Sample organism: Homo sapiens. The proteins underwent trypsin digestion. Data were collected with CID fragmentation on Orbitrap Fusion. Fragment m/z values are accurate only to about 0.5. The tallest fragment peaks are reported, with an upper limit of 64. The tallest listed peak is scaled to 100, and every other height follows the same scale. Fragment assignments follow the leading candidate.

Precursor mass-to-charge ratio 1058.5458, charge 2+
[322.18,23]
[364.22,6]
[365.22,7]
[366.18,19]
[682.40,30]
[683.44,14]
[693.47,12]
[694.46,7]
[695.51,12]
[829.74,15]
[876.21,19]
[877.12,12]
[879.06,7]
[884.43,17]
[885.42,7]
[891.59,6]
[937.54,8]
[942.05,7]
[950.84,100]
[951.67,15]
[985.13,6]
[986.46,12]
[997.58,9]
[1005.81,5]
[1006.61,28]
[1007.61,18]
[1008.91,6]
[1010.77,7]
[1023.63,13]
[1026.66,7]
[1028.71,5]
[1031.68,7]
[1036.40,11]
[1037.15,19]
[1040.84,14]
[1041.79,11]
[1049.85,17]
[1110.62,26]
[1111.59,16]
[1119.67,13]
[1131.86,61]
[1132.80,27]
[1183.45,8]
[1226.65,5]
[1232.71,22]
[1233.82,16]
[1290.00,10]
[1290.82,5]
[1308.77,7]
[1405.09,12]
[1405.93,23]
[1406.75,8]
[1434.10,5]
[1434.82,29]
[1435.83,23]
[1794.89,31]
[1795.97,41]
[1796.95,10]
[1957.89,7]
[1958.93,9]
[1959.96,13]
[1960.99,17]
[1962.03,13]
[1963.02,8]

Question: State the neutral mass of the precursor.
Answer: 2115.077 Da, from (m/z − 1.00728) × 2.

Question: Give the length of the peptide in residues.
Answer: A total of 16 residues.

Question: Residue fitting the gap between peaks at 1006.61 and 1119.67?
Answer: Gap: 113.06 | Match: leucine or isoleucine (L/I) | Residue mass: 113.08

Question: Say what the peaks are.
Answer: [(322.18, "y2+ +FR"), (682.40, "y6+"), (884.43, "y8+ +SD"), (997.58, "y9+ +I"), (1110.62, "y10+ +I"), (829.74, "y12++ +K[TMTpro]D"), (950.84, "y14++ +LE"), (891.59, "b5+"), (1006.61, "b6+ +D"), (1119.67, "b7+ +I"), (1232.71, "b8+ +I"), (1434.82, "b10+ +SD"), (1794.89, "b14+"), (1049.85, "prec-H2O++"), (683.44, "y6+ 13C"), (885.42, "y8+ 13C"), (1007.61, "b6+ 13C"), (1111.59, "y10+ 13C"), (1233.82, "b8+ 13C"), (1435.83, "b10+ 13C"), (1795.97, "b14+ 13C")]

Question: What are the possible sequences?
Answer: TDLEK[TMTpro]DIISDTSGDFR
Est. probability: 99%

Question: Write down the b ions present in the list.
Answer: b5, b6, b7, b8, b10 and b14.

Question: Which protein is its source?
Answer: Annexin A2 (ANXA2, P07355), residues 153 to 168; it is shared, with other genes numbering 1.

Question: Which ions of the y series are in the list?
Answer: y2, y6, y8, y9, y10, y12 and y14.